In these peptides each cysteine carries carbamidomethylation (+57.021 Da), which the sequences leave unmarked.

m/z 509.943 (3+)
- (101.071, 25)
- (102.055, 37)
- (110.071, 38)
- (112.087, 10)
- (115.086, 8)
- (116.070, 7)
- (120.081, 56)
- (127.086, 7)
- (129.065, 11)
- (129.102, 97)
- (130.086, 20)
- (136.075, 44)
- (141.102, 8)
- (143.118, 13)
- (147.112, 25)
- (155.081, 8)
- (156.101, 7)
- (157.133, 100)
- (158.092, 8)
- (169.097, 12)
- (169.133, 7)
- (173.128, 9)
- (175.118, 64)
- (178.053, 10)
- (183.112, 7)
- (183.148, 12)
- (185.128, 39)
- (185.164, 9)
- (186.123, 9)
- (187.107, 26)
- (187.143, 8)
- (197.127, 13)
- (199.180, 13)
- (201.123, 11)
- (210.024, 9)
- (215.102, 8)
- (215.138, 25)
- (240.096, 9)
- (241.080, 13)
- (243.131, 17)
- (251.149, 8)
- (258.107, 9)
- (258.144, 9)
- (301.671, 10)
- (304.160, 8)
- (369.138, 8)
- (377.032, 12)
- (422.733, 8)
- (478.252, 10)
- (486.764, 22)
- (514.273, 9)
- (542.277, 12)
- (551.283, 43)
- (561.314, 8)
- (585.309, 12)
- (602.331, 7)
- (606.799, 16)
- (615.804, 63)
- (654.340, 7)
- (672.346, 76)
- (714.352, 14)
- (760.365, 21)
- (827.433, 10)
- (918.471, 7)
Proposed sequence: ALLEEQLEAARER, very high
Formula: C64H110N20O23; Cleavages seen: 8 of 12; Observed mass: 1526.807 Da
Assignments:
- (101.071, 25) imm(Q)
- (102.055, 37) imm(E)
- (110.071, 38) ?
- (112.087, 10) imm(R-NH3)
- (115.086, 8) ?
- (116.070, 7) ?
- (120.081, 56) ?
- (127.086, 7) ?
- (129.065, 11) ?
- (129.102, 97) ?
- (130.086, 20) ?
- (136.075, 44) ?
- (141.102, 8) ?
- (143.118, 13) ?
- (147.112, 25) ?
- (155.081, 8) ?
- (156.101, 7) ?
- (157.133, 100) a2
- (158.092, 8) y1-NH3
- (169.097, 12) ?
- (169.133, 7) ?
- (173.128, 9) ?
- (175.118, 64) y1
- (178.053, 10) ?
- (183.112, 7) ?
- (183.148, 12) ?
- (185.128, 39) b2
- (185.164, 9) ?
- (186.123, 9) ?
- (187.107, 26) ?
- (187.143, 8) ?
- (197.127, 13) ?
- (199.180, 13) ?
- (201.123, 11) ?
- (210.024, 9) ?
- (215.102, 8) ?
- (215.138, 25) int. LE-CO
- (240.096, 9) int. EQ-H2O
- (241.080, 13) ?
- (243.131, 17) int. LE
- (251.149, 8) ?
- (258.107, 9) int. EQ
- (258.144, 9) ?
- (301.671, 10) y5(2+)
- (304.160, 8) y2
- (369.138, 8) ?
- (377.032, 12) ?
- (422.733, 8) y7(2+)
- (478.252, 10) y8-NH3(2+)
- (486.764, 22) y8(2+)
- (514.273, 9) y4-NH3
- (542.277, 12) y9-H2O(2+)
- (551.283, 43) y9(2+)
- (561.314, 8) ?
- (585.309, 12) y5-NH3
- (602.331, 7) y5
- (606.799, 16) y10-H2O(2+)
- (615.804, 63) y10(2+)
- (654.340, 7) ?
- (672.346, 76) y11(2+)
- (714.352, 14) y6-NH3
- (760.365, 21) ?
- (827.433, 10) y7-NH3
- (918.471, 7) ?

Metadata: The sample was taken from Homo sapiens. Experimental condition: material: peripheral blood mononuclear cells; treatment: inflammatory stimulation plus dexamethasone; extract: cytoplasmic proteins. Protease for the digest: trypsin. Fragmented by HCD.